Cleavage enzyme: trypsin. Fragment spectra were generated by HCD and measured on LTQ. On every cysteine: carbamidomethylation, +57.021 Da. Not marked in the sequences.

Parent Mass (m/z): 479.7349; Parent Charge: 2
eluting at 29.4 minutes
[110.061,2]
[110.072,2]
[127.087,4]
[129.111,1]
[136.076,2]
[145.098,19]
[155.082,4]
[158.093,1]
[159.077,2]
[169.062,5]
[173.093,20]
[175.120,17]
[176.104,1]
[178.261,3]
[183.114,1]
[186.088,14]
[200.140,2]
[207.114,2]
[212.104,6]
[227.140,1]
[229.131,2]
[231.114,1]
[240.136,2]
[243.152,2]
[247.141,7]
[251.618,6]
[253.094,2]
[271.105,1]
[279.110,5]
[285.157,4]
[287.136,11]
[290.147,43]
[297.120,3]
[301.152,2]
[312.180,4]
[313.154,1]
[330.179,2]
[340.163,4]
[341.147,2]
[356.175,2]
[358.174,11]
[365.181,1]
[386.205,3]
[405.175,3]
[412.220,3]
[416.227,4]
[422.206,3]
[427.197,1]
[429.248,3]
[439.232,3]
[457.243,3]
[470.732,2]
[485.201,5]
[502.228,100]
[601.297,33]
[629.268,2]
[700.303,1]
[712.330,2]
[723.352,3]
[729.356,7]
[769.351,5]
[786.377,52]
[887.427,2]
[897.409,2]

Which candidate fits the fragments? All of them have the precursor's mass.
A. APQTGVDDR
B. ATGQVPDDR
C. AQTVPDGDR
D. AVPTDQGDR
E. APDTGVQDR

Option B.

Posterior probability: 99%
Matched peaks: y1 175.120, y2 290.147, y3 405.175, y4 502.228, y4(2+) 251.618, y5 601.297, y5(2+) 301.152, y6 729.356, y6(2+) 365.181, y7 786.377, y8 887.427, b2 173.093, b4 358.174, b5 457.243, y1-NH3 158.093, y4-NH3 485.201, y6-NH3 712.330, y6-H2O(2+) 356.175, y7-NH3 769.351, b2-H2O 155.082, b3-H2O 212.104, b4-H2O 340.163, b4-NH3 341.147, b5-H2O 439.232, a2 145.098, a4 330.179, a5 429.248, precursor-H2O(2+) 470.732, internal TG 159.077, internal GQ 186.088, internal GQV 285.157, internal TGQ 287.136, internal TGQV 386.205